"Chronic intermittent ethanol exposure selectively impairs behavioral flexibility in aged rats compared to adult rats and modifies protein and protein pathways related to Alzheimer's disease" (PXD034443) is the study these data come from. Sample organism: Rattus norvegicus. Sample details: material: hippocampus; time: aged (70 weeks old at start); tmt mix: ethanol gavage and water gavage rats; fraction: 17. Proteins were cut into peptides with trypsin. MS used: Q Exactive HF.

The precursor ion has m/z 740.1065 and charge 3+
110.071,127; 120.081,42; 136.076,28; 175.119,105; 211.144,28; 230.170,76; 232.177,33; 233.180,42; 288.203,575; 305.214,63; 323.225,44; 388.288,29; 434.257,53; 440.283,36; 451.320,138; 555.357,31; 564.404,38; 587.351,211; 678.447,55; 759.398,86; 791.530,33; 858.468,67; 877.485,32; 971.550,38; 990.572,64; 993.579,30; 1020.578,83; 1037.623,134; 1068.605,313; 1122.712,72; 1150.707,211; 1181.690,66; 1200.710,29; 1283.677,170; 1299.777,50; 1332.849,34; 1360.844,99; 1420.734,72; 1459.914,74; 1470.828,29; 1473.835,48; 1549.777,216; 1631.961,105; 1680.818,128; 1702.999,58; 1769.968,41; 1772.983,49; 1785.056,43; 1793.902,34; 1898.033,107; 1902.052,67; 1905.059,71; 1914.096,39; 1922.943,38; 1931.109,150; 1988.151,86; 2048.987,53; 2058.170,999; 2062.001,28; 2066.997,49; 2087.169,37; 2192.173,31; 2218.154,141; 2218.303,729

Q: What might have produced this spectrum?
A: [+304.2071]-ENGK[+304.2071]LPLVGDAIDLR
Estimated probability: 99%

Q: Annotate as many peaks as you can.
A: 2218.303 (precursor), 288.203 (y2), 1068.605 (y10), 1150.707 (b5), 587.351 (y5), 1931.109 (b13), 1037.623 (b4), 175.119 (y1), 1631.961 (b10), 1360.844 (b7), 759.398 (y7), 1459.914 (b8), 1122.712 (a5), 858.468 (y8), 1181.690 (y11), 305.214 (cleaved tag), 1702.999 (b11), 434.257 (b1), 1785.056 (y14), 1914.096 (b13-NH3), 971.550 (y9), 1332.849 (a7)

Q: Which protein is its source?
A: Piccolo (presynaptic cytomatrix protein) (Pclo, F1M7V4), residues 2661 to 2675.

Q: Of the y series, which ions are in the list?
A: y1, y2, y5, y7, y8, y9, y10, y11 and y14.